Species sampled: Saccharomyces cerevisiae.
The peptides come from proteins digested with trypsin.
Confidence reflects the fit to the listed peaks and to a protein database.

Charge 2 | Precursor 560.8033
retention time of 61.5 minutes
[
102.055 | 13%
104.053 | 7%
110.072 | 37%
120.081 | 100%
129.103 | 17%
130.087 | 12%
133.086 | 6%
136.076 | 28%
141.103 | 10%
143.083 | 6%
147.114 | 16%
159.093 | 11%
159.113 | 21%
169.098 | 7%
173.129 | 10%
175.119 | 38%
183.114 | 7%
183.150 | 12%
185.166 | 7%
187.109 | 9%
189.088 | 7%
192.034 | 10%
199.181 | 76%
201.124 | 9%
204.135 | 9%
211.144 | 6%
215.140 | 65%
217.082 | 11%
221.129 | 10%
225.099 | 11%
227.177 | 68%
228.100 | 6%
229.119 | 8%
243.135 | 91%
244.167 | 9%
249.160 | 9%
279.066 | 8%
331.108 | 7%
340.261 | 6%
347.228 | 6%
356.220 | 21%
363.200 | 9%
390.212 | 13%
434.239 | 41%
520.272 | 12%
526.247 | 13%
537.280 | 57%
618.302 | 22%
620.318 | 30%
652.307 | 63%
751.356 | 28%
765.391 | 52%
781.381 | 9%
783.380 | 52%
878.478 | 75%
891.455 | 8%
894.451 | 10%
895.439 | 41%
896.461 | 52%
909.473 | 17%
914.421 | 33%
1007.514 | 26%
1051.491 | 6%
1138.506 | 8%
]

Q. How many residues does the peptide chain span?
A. Its length is 10 residues.

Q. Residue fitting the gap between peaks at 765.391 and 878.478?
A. Measured gap 113.087 versus residue mass 113.084: a match to leucine or isoleucine (L/I).

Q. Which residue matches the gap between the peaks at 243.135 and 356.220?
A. gap=113.085; residue=leucine or isoleucine (L/I); residue mass=113.084

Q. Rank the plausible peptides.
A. IELLDFGASR [high, 90%]; or LELDEAKFR [very low, 5%]

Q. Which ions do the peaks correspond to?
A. 175.119 = y1+, 390.212 = y4+, 537.280 = y5+, 652.307 = y6+, 765.391 = y7+, 878.478 = y8+, 1007.514 = y9+, 243.135 = b2+, 356.220 = b3+, 215.140 = a2+, 102.055 = E immonium, 120.081 = F immonium

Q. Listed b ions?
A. b2 and b3.

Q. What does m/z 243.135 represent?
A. The peak at m/z 243.135 is the ion b2+, which here means the first 2 residues (IE), charge 1+.

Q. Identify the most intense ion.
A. The peak at m/z 120.081 is assigned to F immonium, which represents the immonium ion of phenylalanine.